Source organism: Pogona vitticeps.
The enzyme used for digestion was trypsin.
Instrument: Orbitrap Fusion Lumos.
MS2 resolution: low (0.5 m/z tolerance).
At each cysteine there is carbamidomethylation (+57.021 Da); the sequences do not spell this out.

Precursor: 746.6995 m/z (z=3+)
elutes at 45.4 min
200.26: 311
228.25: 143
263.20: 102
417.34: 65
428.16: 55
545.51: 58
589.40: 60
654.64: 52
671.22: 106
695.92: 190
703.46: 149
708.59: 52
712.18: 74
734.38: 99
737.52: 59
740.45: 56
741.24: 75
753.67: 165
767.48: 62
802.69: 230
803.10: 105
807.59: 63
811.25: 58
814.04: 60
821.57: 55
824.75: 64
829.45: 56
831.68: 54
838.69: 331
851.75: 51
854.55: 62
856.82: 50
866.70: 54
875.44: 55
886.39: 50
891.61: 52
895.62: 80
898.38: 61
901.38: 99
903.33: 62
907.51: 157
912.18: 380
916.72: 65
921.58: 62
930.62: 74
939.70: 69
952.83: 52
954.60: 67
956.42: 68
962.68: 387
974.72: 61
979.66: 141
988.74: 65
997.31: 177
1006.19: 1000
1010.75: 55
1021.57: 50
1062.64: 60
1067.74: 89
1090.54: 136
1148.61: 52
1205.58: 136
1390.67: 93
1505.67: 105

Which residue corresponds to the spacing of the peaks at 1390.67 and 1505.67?
Here the gap is 115.00, a match for aspartate (D) with its residue mass of 115.03.

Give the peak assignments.
a2 200.26, b2 228.25, y3 417.34, y5 589.40, y18^3 671.22, y12^2 695.92, y6 703.46, y13^2 753.67, y14^2 803.10, y15-18^2 829.45, y15^2 838.69, y16^2 912.18, y8 930.62, y17^2 962.68, y18-18^2 or y18-17^2 997.31, y18^2 1006.19, y19^2 1062.64, y9 1090.54, b11 1148.61, y10 1205.58, y12 1390.67, y13 1505.67

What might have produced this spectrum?
NLSTFAVDGKDCKVNGDIER, 0.99

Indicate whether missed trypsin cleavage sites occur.
2: after K10 and K13.

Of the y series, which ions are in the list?
y3, y5, y6, y8, y9, y10, y12, y13, y14, y15, y16, y17, y18 and y19.

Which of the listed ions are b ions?
b2 and b11.